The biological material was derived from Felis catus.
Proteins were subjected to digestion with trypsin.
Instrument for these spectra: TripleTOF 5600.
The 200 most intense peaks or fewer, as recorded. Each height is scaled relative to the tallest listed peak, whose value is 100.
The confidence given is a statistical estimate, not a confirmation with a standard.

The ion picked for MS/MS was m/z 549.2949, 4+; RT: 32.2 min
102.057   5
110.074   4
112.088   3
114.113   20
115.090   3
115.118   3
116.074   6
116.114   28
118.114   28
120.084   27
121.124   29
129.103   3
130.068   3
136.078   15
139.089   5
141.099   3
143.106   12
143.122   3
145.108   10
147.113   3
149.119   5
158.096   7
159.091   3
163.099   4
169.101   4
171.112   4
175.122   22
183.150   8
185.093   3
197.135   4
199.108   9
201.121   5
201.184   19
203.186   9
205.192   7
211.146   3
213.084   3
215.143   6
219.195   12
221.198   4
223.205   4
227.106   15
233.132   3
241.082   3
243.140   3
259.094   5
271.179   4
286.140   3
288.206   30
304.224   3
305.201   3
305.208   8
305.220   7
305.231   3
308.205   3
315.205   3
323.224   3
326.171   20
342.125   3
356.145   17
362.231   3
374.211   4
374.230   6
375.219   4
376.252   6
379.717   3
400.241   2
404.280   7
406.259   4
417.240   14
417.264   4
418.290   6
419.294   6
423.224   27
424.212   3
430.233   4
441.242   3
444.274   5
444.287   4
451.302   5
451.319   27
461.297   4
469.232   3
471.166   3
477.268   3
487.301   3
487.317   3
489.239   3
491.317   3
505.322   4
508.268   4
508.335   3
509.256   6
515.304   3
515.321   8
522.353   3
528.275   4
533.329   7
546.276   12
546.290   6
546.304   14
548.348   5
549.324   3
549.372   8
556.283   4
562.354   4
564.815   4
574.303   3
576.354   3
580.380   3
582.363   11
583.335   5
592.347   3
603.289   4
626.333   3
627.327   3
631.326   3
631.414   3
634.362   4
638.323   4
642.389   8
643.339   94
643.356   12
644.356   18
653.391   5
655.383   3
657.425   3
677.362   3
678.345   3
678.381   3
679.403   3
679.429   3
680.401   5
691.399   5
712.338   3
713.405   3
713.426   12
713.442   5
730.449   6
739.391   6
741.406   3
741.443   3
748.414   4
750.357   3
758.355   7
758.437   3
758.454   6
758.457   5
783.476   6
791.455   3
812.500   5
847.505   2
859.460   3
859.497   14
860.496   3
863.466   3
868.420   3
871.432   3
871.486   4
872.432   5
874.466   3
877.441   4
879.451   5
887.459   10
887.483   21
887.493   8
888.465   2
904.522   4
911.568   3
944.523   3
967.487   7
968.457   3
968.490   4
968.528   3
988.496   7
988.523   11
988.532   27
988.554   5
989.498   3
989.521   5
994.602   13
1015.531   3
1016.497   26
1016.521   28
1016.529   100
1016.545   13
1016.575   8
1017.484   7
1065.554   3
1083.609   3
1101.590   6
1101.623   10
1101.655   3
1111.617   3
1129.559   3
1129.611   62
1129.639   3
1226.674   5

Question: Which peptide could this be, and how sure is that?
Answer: (+304.21)-RAPEEELPPLDPEEIR
Estimated confidence: 99%

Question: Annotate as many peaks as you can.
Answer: imm(R-17) (112.088); reporter (114.113); reporter (115.118); reporter (116.114); reporter (118.114); y(1) (175.122); y(2)-17 (271.179); y(2) (288.206); b(3)(2+) (315.205); internal PLD (326.171); internal PEE (356.145); y(3) (417.240); internal PPLD (423.224); internal EELP (469.232); b(2)-17 (515.321); y(4)-18 (528.275); y(4) (546.290); y(5) (643.339); a(4) (730.449); y(6) (758.355); b(4) (758.454); a(5) (859.497); a(5) 13C (860.496); b(5) (887.493); b(6) (1016.529); y(9) (1065.554); a(7) (1101.623); b(7)-18 (1111.617); b(7) (1129.611); b(8) (1226.674)

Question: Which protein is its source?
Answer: RRM domain-containing protein (A0ABI7ZB41), residues 47 to 62; the same sequence is also encoded elsewhere (other genes: 2).

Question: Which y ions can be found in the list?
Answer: y1, y2, y3, y4, y5, y6 and y9.

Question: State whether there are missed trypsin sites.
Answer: 1 found, after R1.

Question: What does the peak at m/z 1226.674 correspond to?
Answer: At m/z 1226.674: b(8), corresponding to the first 8 residues (RAPEEELP), charge 1+.